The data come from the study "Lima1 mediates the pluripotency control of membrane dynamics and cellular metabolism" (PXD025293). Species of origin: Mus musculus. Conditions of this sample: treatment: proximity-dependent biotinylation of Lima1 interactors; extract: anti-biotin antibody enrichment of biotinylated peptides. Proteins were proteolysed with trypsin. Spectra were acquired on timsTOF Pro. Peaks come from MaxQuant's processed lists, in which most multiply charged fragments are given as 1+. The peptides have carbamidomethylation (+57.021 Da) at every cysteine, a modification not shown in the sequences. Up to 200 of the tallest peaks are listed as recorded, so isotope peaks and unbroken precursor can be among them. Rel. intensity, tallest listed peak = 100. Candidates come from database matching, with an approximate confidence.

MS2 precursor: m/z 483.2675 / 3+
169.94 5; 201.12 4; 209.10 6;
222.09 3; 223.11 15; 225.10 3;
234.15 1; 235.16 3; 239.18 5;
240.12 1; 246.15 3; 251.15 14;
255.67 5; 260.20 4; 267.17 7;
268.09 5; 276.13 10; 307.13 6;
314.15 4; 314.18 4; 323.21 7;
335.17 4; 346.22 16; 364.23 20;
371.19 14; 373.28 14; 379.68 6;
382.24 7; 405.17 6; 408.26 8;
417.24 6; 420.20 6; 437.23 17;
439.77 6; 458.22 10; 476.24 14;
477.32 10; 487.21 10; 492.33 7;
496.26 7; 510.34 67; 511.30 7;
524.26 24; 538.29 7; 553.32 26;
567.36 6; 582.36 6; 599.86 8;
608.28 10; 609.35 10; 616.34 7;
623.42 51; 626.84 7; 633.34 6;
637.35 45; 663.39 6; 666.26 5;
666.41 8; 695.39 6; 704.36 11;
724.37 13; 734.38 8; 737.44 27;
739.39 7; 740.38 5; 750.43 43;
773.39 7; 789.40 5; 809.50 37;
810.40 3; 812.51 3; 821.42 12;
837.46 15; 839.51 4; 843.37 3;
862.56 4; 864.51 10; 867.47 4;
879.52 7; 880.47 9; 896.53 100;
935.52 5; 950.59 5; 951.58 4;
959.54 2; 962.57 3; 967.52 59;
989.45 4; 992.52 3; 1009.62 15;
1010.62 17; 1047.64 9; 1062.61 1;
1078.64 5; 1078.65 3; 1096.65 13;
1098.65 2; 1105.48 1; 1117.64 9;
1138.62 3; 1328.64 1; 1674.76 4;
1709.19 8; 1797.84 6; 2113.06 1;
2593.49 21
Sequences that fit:
1. YSTSLSWIHLLK (firm, 99%)
Modified residues: none | Calculated mass: 1446.7871 Da | Error: -4.4 ppm | Matched intensity: 35% | Bond coverage: 8 of 11 | From protein: TBC1 domain family member 23 (Tbc1d23, Q8K0F1) | Residues: 122-133 | Species: Mus musculus | Neutral mass: 1446.781 Da
Fragment annotation: y2 +LK = 260.20 | y3 +L = 373.28 | y4 +H = 510.34 | y4 2+ = 255.67 | y5 +I = 623.42 | y6 +W = 809.50 | y7 +S = 896.53 | y8 +L = 1009.62 | y9 +S = 1096.65 | y4-H2O = 492.33 | y9-H2O = 1078.64 | a2 = 223.11 | internal IHL = 364.23 | internal IHLL = 477.32 | internal SWIH = 524.26 | y8 isotope = 1010.62